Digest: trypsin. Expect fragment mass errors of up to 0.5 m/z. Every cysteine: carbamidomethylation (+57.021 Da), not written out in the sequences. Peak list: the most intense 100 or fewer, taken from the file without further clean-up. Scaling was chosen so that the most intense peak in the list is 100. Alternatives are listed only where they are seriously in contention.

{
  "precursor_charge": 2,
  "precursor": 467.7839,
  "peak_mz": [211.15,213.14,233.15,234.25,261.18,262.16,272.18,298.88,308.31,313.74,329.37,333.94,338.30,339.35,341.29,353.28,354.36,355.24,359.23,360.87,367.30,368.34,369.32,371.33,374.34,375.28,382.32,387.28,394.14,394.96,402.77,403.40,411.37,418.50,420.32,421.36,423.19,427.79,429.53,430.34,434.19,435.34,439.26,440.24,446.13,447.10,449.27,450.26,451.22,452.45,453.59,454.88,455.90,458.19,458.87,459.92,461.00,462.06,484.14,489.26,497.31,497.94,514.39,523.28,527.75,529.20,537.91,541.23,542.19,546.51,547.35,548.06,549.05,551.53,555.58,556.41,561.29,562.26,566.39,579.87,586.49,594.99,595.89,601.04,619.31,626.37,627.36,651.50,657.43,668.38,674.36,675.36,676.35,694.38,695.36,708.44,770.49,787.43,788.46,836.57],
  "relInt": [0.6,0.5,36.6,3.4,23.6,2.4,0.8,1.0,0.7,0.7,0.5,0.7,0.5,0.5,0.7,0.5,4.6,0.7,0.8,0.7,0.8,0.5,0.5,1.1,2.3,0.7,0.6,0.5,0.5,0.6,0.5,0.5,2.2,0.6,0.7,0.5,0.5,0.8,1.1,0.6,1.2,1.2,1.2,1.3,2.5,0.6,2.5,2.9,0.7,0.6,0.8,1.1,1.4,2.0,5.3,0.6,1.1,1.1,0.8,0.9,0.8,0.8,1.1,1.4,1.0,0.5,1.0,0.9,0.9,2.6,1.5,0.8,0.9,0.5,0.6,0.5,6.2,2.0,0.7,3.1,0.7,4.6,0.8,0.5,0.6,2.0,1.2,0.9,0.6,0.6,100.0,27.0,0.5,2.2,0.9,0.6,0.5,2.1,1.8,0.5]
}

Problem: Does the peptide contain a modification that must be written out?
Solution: No, none to report.

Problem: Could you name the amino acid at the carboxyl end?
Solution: K = lysine.

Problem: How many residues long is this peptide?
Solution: 8 residues.

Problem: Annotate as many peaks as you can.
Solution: 446.13 y(4); 561.29 y(5) +D; 674.36 y(6) +L; 787.43 y(7) +I; 261.18 b(2) +FI; 374.34 b(3) +L; 675.36 b(6) +DSV; 233.15 a(2); 458.87 p-H2O++; 375.28 b(3) isotope; 447.10 y(4) isotope; 562.26 y(5) isotope; 676.35 b(6) isotope

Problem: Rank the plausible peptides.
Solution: FILDSVIK - very strong, 98%